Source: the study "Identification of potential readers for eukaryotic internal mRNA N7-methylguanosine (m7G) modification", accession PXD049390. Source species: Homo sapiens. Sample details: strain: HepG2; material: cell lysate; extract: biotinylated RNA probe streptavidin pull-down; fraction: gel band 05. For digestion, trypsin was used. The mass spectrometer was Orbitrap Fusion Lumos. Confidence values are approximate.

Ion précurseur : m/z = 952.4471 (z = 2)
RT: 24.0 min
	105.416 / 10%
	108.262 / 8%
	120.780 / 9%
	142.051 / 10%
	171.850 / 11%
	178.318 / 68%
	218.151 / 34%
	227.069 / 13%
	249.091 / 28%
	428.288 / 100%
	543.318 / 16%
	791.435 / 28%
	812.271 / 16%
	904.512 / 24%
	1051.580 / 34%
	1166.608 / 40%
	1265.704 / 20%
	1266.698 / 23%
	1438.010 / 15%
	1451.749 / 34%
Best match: M[+15.9949]TGM[+15.9949]GEVDFLTFDPIAK [99%]
Modifications: oxidation on M1 and oxidation on M4
Formula: C84H130N18O28S2
Monoisotopic mass: 1902.8743 Da
Mass error: +2.8 ppm
Matched intensity: 63%
Bonds covered: 9 of 16
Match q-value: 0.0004
Precursor neutral mass: 1902.880 Da
Order not fixed by the main ion series: M1-T2, G3-M4, G5-V7, T11-F12, P14-I15, A16-K17
Matched peaks:
218.151: y2+
428.288: y4+
543.318: y5+
791.435: y7+
904.512: y8+
1051.580: y9+
1166.608: y10+
1451.749: y13+
249.091: b2+